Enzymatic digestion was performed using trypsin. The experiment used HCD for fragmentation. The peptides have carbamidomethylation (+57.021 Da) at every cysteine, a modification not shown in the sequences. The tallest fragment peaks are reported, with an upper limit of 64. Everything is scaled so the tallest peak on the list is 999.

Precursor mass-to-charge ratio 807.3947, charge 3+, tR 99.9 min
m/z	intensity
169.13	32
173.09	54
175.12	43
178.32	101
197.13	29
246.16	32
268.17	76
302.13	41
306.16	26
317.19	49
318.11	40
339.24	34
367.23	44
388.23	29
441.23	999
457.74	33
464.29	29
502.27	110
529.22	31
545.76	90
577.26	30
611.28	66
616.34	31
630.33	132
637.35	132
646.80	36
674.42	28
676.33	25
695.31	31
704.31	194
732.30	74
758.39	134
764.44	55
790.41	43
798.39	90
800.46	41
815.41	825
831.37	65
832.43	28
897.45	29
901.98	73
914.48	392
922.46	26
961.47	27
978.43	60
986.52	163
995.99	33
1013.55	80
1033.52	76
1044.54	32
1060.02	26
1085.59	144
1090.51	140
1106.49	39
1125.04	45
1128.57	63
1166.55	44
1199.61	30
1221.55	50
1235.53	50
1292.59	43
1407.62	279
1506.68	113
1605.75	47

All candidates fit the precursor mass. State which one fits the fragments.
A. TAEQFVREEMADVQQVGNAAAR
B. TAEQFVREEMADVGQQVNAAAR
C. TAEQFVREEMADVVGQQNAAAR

Answer C: TAEQFVREEMADVVGQQNAAAR. The number of matched b and y ions is 28 for A, 28 for B and 32 for C.

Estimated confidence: firm
Fragment annotation:
- y8, 815.41
- y9, 914.48
- b12, 1407.62
- b12++, 704.31
- b9, 1090.51
- y7, 758.39
- y6, 630.33
- b13, 1506.68
- y5, 502.27
- b9++, 545.76
- y8-NH3, 798.39
- y10, 1013.55
- b10++, 611.28
- y11, 1128.57
- b2, 173.09
- b10, 1221.55
- y3, 317.19
- b14, 1605.75
- b11, 1292.59
- y1, 175.12
- b3, 302.13
- internal MAD, 318.11
- b11++, 646.80
- y18++, 995.99
- y9++, 457.74
- y2, 246.16
- b12-H2O++, 695.31
- b5, 577.26
- y12, 1199.61
- y9-NH3, 897.45
- y4, 388.23
- b7, 832.43
- b8, 961.47
- y17++, 922.46
- y19++, 1060.02
- b6, 676.33